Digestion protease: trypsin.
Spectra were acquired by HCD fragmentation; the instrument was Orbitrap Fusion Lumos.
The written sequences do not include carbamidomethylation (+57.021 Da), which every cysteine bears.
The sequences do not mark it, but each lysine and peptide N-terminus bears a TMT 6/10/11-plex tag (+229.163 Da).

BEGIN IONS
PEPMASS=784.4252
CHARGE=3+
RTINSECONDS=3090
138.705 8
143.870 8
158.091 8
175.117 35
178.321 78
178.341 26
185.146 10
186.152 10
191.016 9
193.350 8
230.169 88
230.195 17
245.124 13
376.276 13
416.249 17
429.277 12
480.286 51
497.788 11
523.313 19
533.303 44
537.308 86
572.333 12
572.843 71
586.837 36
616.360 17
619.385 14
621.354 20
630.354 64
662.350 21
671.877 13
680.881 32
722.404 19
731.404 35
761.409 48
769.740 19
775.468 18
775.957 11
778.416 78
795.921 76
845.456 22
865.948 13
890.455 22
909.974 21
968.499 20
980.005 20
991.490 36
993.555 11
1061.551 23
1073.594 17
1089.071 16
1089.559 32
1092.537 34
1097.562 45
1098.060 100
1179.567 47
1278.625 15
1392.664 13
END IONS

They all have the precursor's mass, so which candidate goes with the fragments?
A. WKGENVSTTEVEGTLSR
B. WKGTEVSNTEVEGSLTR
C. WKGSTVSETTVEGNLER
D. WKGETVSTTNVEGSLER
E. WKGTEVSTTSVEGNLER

It's A: WKGENVSTTEVEGTLSR. b and y ions with a match: 21 for A, 14 for B, 4 for C, 5 for D and 4 for E.

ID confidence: 99%
Annotated peaks: 175.117 y1; 533.303 y5; 662.350 y6; 761.409 y7; 890.455 y8; 991.490 y9; 1092.537 y10; 1179.567 y11; 1278.625 y12; 1392.664 y13; 968.499 y16^2+; 416.249 b1; 480.286 b4^2+; 1073.594 b5; 537.308 b5^2+; 586.837 b6^2+; 630.354 b7^2+; 680.881 b8^2+; 731.404 b9^2+; 795.921 b10^2+; 845.456 b11^2+; 909.974 b12^2+; 1089.071 b16^2+; 158.091 y1-NH3; 245.124 y2-NH3; 621.354 b7-H2O^2+; 671.877 b8-H2O^2+; 722.404 b9-H2O^2+; 980.005 b14-H2O^2+; 778.416 prec-H2O^3+; 230.169 cleaved tag